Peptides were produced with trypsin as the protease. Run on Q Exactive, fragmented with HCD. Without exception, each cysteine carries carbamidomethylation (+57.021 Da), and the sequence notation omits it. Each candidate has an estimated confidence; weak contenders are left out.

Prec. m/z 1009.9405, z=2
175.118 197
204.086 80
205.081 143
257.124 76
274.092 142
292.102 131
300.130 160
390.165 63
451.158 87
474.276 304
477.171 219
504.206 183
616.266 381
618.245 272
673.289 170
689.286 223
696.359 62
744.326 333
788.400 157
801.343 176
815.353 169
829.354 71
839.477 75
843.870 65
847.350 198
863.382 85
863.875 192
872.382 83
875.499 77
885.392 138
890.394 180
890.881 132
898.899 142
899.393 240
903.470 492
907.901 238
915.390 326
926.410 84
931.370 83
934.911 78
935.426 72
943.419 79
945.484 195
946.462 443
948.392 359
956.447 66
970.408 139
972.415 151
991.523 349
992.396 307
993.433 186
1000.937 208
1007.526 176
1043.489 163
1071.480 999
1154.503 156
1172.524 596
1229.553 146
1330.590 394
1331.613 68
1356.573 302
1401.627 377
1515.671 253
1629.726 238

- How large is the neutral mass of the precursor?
  Mass (neutral) 2017.866 Da, computed as (m/z − 1.00728) × 2.

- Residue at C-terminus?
  That is aspartate (D).

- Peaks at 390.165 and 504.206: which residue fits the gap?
  Between the peaks lies a gap of 114.041, matching asparagine (N), for which the residue mass is 114.043.

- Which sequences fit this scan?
  TDGRGEGAGNGVTGTANNGGAAD
ID confidence: almost certain, 99%

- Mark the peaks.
  y2 at 205.081, y5 at 390.165, y6 at 504.206, y7 at 618.245, y8 at 689.286, y10 at 847.350, y11 at 948.392, b6 at 616.266, b7 at 673.289, b8 at 744.326, b9 at 801.343, b10 at 915.390, b11 at 972.415, b12 at 1071.480, b13 at 1172.524, b14 at 1229.553, b15 at 1330.590, b16 at 1401.627, b17 at 1515.671, b18 at 1629.726, b18^2 at 815.353, b19^2 at 843.870, b20^2 at 872.382, b21^2 at 907.901, b22^2 at 943.419, y11-NH3 at 931.370, b13-H2O at 1154.503, b20-H2O^2 at 863.382, b20-NH3^2 at 863.875, b21-H2O^2 at 898.899, b21-NH3^2 at 899.393, b22-NH3^2 at 934.911, a12 at 1043.489, precursor-H2O^2 at 1000.937, int. GGAA at 257.124, int. ANN at 300.130